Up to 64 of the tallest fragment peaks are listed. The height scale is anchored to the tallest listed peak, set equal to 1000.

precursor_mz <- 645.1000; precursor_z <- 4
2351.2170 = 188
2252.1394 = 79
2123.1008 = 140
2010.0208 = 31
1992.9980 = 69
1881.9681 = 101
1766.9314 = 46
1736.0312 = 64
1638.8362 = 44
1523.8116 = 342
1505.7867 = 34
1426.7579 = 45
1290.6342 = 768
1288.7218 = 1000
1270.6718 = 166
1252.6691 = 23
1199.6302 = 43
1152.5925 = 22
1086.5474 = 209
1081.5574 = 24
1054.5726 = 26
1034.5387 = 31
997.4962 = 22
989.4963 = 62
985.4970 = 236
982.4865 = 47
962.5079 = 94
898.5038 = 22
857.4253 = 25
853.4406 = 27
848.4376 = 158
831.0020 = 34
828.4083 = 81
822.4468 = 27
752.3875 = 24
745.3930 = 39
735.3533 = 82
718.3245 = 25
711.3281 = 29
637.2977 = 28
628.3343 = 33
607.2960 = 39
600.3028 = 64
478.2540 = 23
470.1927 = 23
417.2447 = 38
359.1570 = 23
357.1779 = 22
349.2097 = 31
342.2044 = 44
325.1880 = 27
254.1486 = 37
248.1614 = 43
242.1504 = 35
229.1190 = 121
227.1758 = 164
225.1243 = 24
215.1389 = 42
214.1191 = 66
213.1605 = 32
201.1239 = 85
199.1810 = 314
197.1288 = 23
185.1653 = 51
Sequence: LLVELQDKDPGVALTHLQEETTK - 99%
Modified residues: none
Calculated monoisotopic mass: 2576.3697 Da
Bonds covered: 19 of 22
Organism: Streptomyces rimosus
Precursor neutral mass: 2576.371 Da
Marked peaks: 1523.8116 = y14 | 199.1810 = a2 | 985.4970 = y8 | 1086.5474 = y9 | 2351.2170 = y21 | 1270.6718 = y11 | 227.1758 = b2 | 848.4376 = y7 | 2123.1008 = y19 | 229.1190 = int(VE) | 1881.9681 = y17 | 201.1239 = int(VE-CO) | 735.3533 = y6 | 2252.1394 = y20 | 1992.9980 = y18-NH3 | 185.1653 = int(LV-CO) | 1766.9314 = y16 | 1426.7579 = y13 | 342.2044 = int(LVE) | 1638.8362 = y15 | 248.1614 = y2 | 1199.6302 = y10 | 215.1389 = int(LT) | 607.2960 = y5 | 254.1486 = int(PGV) | 242.1504 = int(LQ) | 213.1605 = int(LV) | 349.2097 = y3 | 2010.0208 = y18 | 325.1880 = int(PGVA) | 1054.5726 = b9 | 718.3245 = y6-NH3 | 197.1288 = int(LT-H2O) | 478.2540 = y4 | 359.1570 = int(DKD) | 357.1779 = int(LQD)

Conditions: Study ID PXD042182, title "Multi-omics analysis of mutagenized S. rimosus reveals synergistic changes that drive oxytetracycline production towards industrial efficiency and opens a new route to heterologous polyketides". This sample is of Streptomyces rimosus subsp. rimosus origin. Sample details: material: cells. The peptides result from digestion with trypsin. The data come from Q Exactive HF. Processing: isotope clusters collapsed and converted to charge 1; other peaks left as measured.